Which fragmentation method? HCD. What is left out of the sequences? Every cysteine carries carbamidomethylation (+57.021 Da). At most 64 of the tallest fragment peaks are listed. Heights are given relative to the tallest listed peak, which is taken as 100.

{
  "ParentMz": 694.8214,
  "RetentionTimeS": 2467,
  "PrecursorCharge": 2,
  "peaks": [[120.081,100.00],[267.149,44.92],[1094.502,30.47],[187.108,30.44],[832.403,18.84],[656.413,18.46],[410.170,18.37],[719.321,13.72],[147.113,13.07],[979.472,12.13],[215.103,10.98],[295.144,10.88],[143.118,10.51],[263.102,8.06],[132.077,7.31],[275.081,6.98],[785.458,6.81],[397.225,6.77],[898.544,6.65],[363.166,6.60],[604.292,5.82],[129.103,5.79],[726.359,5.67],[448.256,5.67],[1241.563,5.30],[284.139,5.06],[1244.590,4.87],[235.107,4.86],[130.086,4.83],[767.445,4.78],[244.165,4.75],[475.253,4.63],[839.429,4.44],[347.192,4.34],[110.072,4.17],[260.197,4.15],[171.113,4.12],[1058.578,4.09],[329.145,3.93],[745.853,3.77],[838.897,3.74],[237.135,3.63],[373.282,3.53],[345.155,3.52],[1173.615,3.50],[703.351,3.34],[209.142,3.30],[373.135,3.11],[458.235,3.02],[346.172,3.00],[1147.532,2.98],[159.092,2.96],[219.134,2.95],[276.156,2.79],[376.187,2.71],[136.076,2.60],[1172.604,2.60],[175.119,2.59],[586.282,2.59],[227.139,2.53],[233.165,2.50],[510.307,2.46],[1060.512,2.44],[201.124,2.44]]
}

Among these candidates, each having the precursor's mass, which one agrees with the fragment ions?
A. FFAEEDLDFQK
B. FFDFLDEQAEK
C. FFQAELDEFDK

B: FFDFLDEQAEK. The b and y ions that match come to 4 for A, 12 for B and 4 for C.

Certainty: 99%
Fragment matches: 120.081 Imm-F; 129.103 y1-H2O; 130.086 y1-NH3; 147.113 y1; 235.107 FD-CO internal; 263.102 FD internal; 267.149 a2; 276.156 y2; 295.144 b2; 347.192 y3; 373.135 DEQ internal; 376.187 DFL internal; 410.170 b3; 475.253 y4; 586.282 y5-H2O; 604.292 y5; 719.321 y6; 832.403 y7; 979.472 y8; 1094.502 y9; 1241.563 y10
Looks chimeric with: DVNCLEPWLIK/2 at m/z 693.86, with 215.103 b2; 260.197 y2; 329.145 b3; 373.282 y3; 656.413 y5; 785.458 y6; 898.544 y7; 1058.578 y8